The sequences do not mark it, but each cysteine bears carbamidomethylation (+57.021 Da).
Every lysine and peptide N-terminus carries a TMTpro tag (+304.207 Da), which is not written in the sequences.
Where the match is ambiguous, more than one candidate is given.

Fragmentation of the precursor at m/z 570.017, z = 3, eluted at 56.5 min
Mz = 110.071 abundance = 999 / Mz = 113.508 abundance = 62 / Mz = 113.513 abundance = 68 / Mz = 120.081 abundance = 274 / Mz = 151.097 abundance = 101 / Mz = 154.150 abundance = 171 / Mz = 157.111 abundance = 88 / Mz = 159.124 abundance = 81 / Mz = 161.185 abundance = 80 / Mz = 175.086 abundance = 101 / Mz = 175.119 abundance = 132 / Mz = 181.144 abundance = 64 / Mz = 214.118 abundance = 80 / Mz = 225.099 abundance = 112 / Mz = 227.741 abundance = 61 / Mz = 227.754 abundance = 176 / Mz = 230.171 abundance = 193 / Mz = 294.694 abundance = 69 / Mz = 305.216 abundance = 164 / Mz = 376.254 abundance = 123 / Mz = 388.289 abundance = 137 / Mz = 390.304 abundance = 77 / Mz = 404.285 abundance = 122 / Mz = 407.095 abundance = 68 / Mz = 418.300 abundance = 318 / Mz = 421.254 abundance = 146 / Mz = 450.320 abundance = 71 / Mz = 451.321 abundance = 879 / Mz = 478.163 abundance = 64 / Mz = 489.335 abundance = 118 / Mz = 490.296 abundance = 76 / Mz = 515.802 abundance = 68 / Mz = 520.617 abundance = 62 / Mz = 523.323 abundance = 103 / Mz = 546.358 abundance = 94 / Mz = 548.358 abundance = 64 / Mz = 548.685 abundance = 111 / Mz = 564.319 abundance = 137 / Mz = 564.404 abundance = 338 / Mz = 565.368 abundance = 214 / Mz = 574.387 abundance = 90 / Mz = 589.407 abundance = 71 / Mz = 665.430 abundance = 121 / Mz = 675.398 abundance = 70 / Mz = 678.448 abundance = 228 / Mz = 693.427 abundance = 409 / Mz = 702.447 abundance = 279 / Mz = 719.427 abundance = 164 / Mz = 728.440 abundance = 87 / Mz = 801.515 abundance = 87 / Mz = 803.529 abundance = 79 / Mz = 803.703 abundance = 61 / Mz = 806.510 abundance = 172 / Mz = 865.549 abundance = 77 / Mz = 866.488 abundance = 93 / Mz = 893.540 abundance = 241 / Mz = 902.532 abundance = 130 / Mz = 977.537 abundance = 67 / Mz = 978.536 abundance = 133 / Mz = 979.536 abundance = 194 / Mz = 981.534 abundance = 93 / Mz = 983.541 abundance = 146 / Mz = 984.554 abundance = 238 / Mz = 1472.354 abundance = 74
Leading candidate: IFQLSHNIK
ID confidence: near certain
Runners-up: none found
Elemental formula: C67[13C]14H132N16[15N]4O19; Cleavages seen: 8 of 8; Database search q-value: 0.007; Organism: Homo sapiens; Residues whose order the peaks leave open: none
Peak assignments:
y1 +K 451.32
y2 +I 564.40
y3 +N 678.45
y5 +SH 902.53
b1 +I 418.30
b2 +F 565.37
b3 +Q 693.43
b4 +L 806.51
b5 +S 893.54
b6 2+ +H 515.80
a1 390.30
a3 665.43
a5 865.55
int SH 225.10
imm H 110.07
imm F 120.08
cleaved tag 305.22

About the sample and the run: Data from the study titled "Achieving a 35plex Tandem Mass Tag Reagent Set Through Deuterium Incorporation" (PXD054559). The sample comes from Homo sapiens. Sample details: material: cells. Proteins were subjected to digestion with trypsin. The method of fragmentation was HCD.